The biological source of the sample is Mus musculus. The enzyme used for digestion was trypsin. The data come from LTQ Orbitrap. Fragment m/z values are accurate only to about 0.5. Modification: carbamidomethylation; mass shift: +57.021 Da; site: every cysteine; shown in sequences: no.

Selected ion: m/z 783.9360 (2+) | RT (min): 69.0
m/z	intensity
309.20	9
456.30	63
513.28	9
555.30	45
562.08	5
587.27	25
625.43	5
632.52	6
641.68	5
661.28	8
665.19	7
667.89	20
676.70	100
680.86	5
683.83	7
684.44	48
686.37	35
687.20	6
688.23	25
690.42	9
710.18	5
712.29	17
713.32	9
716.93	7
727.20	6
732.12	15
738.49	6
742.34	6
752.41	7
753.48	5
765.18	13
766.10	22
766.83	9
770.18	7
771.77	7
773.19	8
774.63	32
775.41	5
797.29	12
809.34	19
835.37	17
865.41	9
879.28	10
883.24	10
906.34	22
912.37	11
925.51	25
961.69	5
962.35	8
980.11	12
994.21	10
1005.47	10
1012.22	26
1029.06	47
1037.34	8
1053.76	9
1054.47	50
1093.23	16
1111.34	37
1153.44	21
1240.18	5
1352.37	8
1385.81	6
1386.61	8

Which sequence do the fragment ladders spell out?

The 2+ precursor ion, m/z 783.9360, has neutral mass 1565.857 Da.

Starting from water plus a proton (19.018), the y series reads from the C-terminus:
y? 309.20: +290.18 = a gap of unknown composition
y? 456.30: +147.10 = F
y? 555.30: +99.00 = V
y? 684.44: +129.14 = E
y? 797.29: +112.85 = L/I
y? 925.51: +128.22 = K/Q
y? 1054.47: +128.96 = E
y? 1153.44: +98.97 = V
From the end of the y ladder to the whole peptide (MH+): 413.42 = a gap of unknown composition

The b-ion series, read from the N-terminus, with a start of 1.007 (one proton):
b? 513.28: +512.27 = a gap of unknown composition
b? 770.18: +256.90 = a gap that fits A + W, or C(+57.02) + P, or E + K/Q, or R + T (order open)
b? 883.24: +113.06 = L/I
b? 1012.22: +128.98 = E
b? 1111.34: +99.12 = V
b? 1386.61: +275.27 = a gap that fits C(+57.02) + D, or F + K/Q, or K/Q + M(+15.99) (order open)
From the last b ion to the whole peptide (MH+, less water): 162.24 = a gap of unknown composition

Joining the ladders at b 1386.61 and y 309.20: 127.94 = K/Q

Result: [gap 413.42]VE(K/Q)LEVF(K/Q)[gap 162.24], incomplete where a mass is shown. Any L could be I.

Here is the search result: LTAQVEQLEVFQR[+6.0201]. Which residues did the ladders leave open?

413.42: LTAQ, 413.227 by calculation
162.24: R[+6.0201], 162.121 by calculation
Calculated mass 1565.851 Da; observed 1565.857 Da.

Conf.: 0.99
Ion assignments: 676.70 [y11^2+], 456.30 [y3], 1054.47 [y8], 684.44 [y5], 555.30 [y4], 1111.34 [b10], 774.63 [parent-H2O^2+], 1012.22 [b9], 925.51 [y7], 1153.44 [y9], 667.89 [y11-H2O^2+], 797.29 [y6], 883.24 [b8], 865.41 [b8-H2O], 309.20 [y2], 513.28 [b5], 1386.61 [b12], 770.18 [b7], 752.41 [b7-H2O], 742.34 [a7], 625.43 [b6-NH3]